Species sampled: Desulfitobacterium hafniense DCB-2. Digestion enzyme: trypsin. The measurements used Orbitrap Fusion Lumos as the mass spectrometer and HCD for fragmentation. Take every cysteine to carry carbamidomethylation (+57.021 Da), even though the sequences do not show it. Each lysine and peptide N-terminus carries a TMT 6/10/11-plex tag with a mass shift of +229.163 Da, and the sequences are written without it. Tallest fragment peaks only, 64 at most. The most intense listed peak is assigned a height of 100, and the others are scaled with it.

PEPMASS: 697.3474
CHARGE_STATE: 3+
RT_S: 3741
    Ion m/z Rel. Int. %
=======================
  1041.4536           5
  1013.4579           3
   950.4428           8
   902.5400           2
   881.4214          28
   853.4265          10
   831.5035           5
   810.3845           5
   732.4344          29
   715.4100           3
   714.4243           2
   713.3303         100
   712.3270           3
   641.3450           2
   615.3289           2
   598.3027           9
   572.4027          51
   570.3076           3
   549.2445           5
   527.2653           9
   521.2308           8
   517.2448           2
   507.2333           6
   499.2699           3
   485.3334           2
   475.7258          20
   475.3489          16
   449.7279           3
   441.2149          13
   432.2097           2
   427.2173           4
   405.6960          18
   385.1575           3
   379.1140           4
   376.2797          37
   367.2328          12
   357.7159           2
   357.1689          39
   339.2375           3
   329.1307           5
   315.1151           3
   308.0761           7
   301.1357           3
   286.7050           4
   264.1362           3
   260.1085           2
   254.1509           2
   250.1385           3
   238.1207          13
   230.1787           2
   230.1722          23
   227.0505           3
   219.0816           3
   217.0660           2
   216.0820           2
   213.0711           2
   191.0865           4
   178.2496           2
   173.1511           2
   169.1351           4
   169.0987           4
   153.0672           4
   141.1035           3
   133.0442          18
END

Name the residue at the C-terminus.
It is lysine (K).

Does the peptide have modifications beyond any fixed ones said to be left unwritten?
Yes, modified as follows: oxidation on M8.

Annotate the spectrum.
m/z 376.2797: y_1 +K
m/z 475.3489: y_2 +V
m/z 572.4027: y_3 +P
m/z 286.7050: y_3++
m/z 732.4344: y_4 +C
m/z 831.5035: y_5 +V
m/z 902.5400: y_6 +A
m/z 367.2328: b_1 +H
m/z 527.2653: b_2 +C
m/z 264.1362: b_2++
m/z 598.3027: b_3 +A
m/z 713.3303: b_4 +D
m/z 357.1689: b_4++
m/z 810.3845: b_5 +P
m/z 405.6960: b_5++
m/z 881.4214: b_6 +A
m/z 441.2149: b_6++
m/z 1041.4536: b_7 +C
m/z 521.2308: b_7++
m/z 714.4243: y_4-H2O
m/z 715.4100: y_4-NH3
m/z 432.2097: b_6-H2O++
m/z 339.2375: a_1
m/z 499.2699: a_2
m/z 570.3076: a_3
m/z 853.4265: a_6
m/z 1013.4579: a_7
m/z 141.1035: PA-CO internal
m/z 169.0987: PA internal
m/z 191.0865: M[Oxidation]A-CO internal
m/z 219.0816: M[Oxidation]A internal
m/z 260.1085: VC internal
m/z 308.0761: CM[Oxidation] internal
m/z 329.1307: PAC internal
m/z 379.1140: ACM[Oxidation] internal
m/z 133.0442: immonium C(cam)
m/z 230.1722: whole tag

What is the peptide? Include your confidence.
HCADPACM[Oxidation]AVCPVK
Reliability: 99%

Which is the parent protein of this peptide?
4Fe-4S ferredoxin iron-sulfur binding domain protein (Dhaf_3360, B8G2M8), residues 103 to 116.

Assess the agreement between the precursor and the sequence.
Calculated m/z 697.3400 implies an error of +10.6 ppm.